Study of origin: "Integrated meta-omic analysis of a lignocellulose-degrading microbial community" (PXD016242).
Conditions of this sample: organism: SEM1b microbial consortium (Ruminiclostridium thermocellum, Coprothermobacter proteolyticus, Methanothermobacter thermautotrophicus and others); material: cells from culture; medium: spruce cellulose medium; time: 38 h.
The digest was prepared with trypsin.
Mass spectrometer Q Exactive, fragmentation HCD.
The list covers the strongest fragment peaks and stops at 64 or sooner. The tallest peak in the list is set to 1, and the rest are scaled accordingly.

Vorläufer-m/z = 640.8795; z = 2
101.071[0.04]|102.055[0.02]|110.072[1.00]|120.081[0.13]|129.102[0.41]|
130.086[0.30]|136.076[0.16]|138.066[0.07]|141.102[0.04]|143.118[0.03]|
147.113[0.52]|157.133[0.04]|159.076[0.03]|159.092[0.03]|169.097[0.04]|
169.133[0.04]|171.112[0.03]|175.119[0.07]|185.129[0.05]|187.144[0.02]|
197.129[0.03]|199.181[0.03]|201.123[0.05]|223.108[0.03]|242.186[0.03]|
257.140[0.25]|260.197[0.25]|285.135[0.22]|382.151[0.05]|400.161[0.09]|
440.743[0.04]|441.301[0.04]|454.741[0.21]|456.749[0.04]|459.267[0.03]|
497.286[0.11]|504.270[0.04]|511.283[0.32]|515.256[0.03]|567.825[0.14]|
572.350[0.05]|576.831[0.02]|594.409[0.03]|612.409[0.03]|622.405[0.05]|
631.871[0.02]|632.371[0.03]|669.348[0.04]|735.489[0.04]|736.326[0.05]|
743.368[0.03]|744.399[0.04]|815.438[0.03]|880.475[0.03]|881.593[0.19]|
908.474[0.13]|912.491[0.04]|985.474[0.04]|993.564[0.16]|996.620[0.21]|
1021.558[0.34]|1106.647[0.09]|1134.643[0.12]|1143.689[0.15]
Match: HFDLRPAAIIK, probability 0.99
Modified residues: none; Monoisotopic mass: 1279.7401 Da; Precursor mass error: +3.4 ppm; Intensity explained: 81%; Bonds covered: 7 of 10; Species: Tepidimicrobium xylanilyticum
Assignments:
101.071[0.04] = unknown|102.055[0.02] = unknown|110.072[1.00] = Imm-H|120.081[0.13] = Imm-F|129.102[0.41] = y1-H2O|
130.086[0.30] = y1-NH3|136.076[0.16] = unknown|138.066[0.07] = unknown|141.102[0.04] = internal PA-CO|143.118[0.03] = unknown|
147.113[0.52] = y1|157.133[0.04] = internal AI-CO|159.076[0.03] = unknown|159.092[0.03] = unknown|169.097[0.04] = internal PA|
169.133[0.04] = unknown|171.112[0.03] = unknown|175.119[0.07] = unknown|185.129[0.05] = internal AI|187.144[0.02] = unknown|
197.129[0.03] = unknown|199.181[0.03] = unknown|201.123[0.05] = unknown|223.108[0.03] = unknown|242.186[0.03] = y2-H2O|
257.140[0.25] = a2|260.197[0.25] = y2|285.135[0.22] = b2|382.151[0.05] = b3-H2O|400.161[0.09] = b3|
440.743[0.04] = unknown|441.301[0.04] = y8(2+)|454.741[0.21] = b8(2+)|456.749[0.04] = unknown|459.267[0.03] = unknown|
497.286[0.11] = unknown|504.270[0.04] = unknown|511.283[0.32] = b9(2+)|515.256[0.03] = unknown|567.825[0.14] = b10(2+)|
572.350[0.05] = y10(2+)|576.831[0.02] = unknown|594.409[0.03] = unknown|612.409[0.03] = y6|622.405[0.05] = unknown|
631.871[0.02] = p-H2O(2+)|632.371[0.03] = p-H2O(2+)+i|669.348[0.04] = b5|735.489[0.04] = unknown|736.326[0.05] = unknown|
743.368[0.03] = unknown|744.399[0.04] = unknown|815.438[0.03] = unknown|880.475[0.03] = a8|881.593[0.19] = y8|
908.474[0.13] = b8|912.491[0.04] = unknown|985.474[0.04] = unknown|993.564[0.16] = a9|996.620[0.21] = y9|
1021.558[0.34] = b9|1106.647[0.09] = a10|1134.643[0.12] = b10|1143.689[0.15] = y10